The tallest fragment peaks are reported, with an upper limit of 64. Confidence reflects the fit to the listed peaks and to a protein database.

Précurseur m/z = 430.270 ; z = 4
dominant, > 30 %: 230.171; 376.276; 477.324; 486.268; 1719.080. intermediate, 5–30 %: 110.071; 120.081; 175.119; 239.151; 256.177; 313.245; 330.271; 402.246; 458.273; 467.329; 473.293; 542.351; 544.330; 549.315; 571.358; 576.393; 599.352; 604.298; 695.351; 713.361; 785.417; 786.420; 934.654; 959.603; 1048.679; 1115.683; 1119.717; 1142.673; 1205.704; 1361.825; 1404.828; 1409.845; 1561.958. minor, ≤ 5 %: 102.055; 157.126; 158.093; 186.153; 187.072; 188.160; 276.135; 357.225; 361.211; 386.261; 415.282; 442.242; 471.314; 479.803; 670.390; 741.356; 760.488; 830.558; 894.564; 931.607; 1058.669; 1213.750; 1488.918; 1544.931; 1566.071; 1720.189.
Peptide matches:
1. VRTELADK[TMT6plex]VTK[TMT6plex] (99%)
Modified residues: a TMT 6/10/11-plex tag on K8 and a TMT 6/10/11-plex tag on K11; Matched intensity: 54%; Cleavages seen: 9 of 10; Protein: Myosin-9 (MYH9, P35579); Location: 1267-1277; Precursor neutral mass: 1717.051 Da; Residues the ladder does not order: V1-R2
Matched peaks: y1 at 376.28, y2 at 477.32, y3 at 576.39, y4(2+) at 467.33, y5 at 1048.68, y6 at 1119.72, b2 at 256.18, b3 at 357.23, b4 at 486.27, b5 at 599.35, b6 at 670.39, b7 at 785.42, b8 at 1142.67, b2-NH3 at 239.15, b2-NH3(2+) at 120.08, a4 at 458.27, a5 at 571.36, internal ADK[TMT6plex] at 544.33, immonium E at 102.06, cleaved tag at 230.17

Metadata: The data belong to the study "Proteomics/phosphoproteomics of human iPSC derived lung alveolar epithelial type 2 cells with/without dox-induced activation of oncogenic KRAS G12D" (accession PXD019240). Derived from Homo sapiens. Sample conditions: strain: iPSC line with NKX2-1 GFP and SFTPC tdTomato reporters; material: iPSC-derived alveolar epithelial type 2 cells; genotype: doxycycline-inducible KRAS G12D in AAVS1; extract: whole proteome; tmt mix: doxycycline vs vehicle. Enzymatic digestion was performed using trypsin. Spectrometer: Q Exactive HF-X. Where isotope peaks gave a fragment's charge, it was converted to its singly charged m/z.